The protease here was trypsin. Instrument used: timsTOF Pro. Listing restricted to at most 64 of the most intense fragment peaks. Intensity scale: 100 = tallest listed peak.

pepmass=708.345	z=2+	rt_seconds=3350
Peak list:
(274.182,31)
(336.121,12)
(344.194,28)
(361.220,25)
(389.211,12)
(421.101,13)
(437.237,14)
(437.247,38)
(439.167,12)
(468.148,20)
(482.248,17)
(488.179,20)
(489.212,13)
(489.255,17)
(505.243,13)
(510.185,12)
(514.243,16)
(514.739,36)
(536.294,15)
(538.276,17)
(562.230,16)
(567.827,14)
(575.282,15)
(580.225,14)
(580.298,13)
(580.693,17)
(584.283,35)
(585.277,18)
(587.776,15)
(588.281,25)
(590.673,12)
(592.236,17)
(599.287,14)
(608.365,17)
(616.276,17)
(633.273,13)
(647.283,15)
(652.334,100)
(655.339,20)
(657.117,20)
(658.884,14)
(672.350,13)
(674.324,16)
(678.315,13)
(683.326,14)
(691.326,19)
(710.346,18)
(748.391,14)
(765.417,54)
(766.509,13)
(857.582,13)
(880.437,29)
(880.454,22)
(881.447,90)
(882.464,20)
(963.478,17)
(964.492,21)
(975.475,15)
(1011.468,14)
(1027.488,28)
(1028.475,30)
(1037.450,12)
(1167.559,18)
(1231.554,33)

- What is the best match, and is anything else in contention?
  ALGFM[Oxidation]DLSQYVR 99%

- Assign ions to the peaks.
  274.182 [y2 +VR]; 437.247 [y3 +Y]; 652.334 [y5 +SQ]; 765.417 [y6 +L]; 880.454 [y7 +D]; 1027.488 [y8 +M[Oxidation]]; 514.243 [y8^2]; 587.776 [y9^2 +F]; 1231.554 [y10 +G]; 389.211 [b4]; 748.391 [y6-17]; 963.478 [y8-64]; 505.243 [y8-18^2]; 633.273 [b6-18]; 361.220 [a4]

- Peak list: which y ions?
  y2, y3, y5, y6, y7, y8, y9 and y10.

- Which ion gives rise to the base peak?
  For m/z 652.334, the assignment is y5: the last 5 residues (SQYVR), charge 1+.

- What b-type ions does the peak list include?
  b4.